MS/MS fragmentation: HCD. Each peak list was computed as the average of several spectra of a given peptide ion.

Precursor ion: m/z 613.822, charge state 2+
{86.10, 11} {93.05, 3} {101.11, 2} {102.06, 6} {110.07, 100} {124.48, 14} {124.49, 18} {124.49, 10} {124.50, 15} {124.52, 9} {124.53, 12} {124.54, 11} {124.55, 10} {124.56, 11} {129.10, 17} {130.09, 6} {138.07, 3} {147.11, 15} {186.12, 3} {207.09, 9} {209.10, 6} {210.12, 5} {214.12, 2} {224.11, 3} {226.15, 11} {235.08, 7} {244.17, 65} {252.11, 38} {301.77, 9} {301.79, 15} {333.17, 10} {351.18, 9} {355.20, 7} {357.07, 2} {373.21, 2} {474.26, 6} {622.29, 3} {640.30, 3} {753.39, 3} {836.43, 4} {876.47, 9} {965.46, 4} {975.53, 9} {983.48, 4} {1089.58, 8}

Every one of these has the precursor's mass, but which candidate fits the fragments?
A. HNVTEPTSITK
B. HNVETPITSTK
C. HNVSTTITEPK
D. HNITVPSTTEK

Candidate C: HNVSTTITEPK. A count of matched b and y ions gives 6 for A, 6 for B, 12 for C and 4 for D.

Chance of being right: 99%
Peak labels:
- L/I immonium, 86.10
- K immonium, 101.11
- E immonium, 102.06
- H immonium, 110.07
- y1-H2O, 129.10
- y1-NH3, 130.09
- y1, 147.11
- NV-CO internal, 186.12
- NV internal, 214.12
- a2, 224.11
- y2-H2O, 226.15
- b2-NH3, 235.08
- y2, 244.17
- b2, 252.11
- b3-H2O, 333.17
- b3, 351.18
- y3-H2O, 355.20
- y3, 373.21
- y4, 474.26
- b6-H2O, 622.29
- b6, 640.30
- b7, 753.39
- b8-H2O, 836.43
- y8, 876.47
- b9-H2O, 965.46
- y9, 975.53
- b9, 983.48
- y10, 1089.58